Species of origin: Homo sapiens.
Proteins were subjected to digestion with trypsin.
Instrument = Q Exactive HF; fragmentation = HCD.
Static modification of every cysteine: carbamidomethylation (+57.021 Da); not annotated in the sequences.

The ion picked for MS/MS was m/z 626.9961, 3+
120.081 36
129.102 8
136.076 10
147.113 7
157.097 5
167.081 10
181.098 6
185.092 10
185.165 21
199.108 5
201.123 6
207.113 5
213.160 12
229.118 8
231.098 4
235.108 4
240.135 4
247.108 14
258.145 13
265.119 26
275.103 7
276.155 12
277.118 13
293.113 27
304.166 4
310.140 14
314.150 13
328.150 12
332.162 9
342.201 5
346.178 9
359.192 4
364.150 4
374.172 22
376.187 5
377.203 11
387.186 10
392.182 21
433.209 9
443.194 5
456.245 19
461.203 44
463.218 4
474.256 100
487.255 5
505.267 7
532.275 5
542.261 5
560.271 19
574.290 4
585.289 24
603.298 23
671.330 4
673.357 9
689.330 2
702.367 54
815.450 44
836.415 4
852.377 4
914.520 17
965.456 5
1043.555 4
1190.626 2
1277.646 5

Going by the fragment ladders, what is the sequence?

Neutral mass 1877.966 Da (precursor m/z 626.9961, 3+).

y ions: C-terminus first, starting mass water plus a proton (19.018):
y1 147.113: +128.095 = K
y2 276.155: +129.042 = E
y3 377.203: +101.048 = T
y4 474.256: +97.053 = P
y5 603.298: +129.042 = E
y6 702.367: +99.069 = V
y7 815.450: +113.083 = L/I
y8 914.520: +99.070 = V
y9 1043.555: +129.035 = E
y10 1190.626: +147.071 = F
The whole peptide (MH+) lies 688.35 above the last y ion, matching a stretch of undetermined residues

Starting from a proton (1.007), the b series reads from the N-terminus:
b2 293.113: +292.106 = tentatively E + Y, order unknown
b3 392.182: +99.069 = V
b4 505.267: +113.085 = L/I
b(n) 836.415: +331.148 = a stretch of undetermined residues
b(n) 965.456: +129.041 = E

b 505.267 plus y 1190.626 differs from the neutral mass plus two protons by 184.09 = tentatively P + S, order unknown

Together the steps give <292.106>VL<184.09>FEVLVEPTEK, with each open stretch written as its mass. L stands for leucine or isoleucine, which have the same mass.

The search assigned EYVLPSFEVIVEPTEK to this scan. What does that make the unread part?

292.106 = EY (calculated 292.106)
184.09 = PS (calculated 184.085)
Whole peptide: calculated 1877.966 Da, measured 1877.966.

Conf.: secure
Peak assignments:
y1 147.113
y2 276.155
y3 377.203
y4 474.256
y5 603.298
y6 702.367
y7 815.450
y8 914.520
y9 1043.555
y10 1190.626
b2 293.113
b3 392.182
b4 505.267
b7 836.415
b8 965.456
y1-H2O 129.102
y2-H2O 258.145
y3-H2O 359.192
y4-H2O 456.245
y4-NH3^2 229.118
y5-H2O 585.289
b2-H2O 275.103
b3-H2O 374.172
b4-H2O 487.255
a2 265.119
int(PS-CO) 157.097
int(PS-H2O) 167.081
int(PT-H2O) 181.098
int(PS) 185.092
int(VL-CO) 185.165
int(PT) 199.108
int(SF-CO) 207.113
int(VL) 213.160
int(TE) 231.098
int(SF) 235.108
int(FE) 277.118
int(EPT-H2O) 310.140
int(PSF-H2O) 314.150
int(EPT) 328.150
int(PSF) 332.162
int(EVI) 342.201
int(SFE) 364.150
int(FEV) 376.187
int(PSFE) 461.203
int(SFEV) 463.218
int(PSFEV) 560.271
int(PSFEVI) 673.357
immonium F 120.081
immonium Y 136.076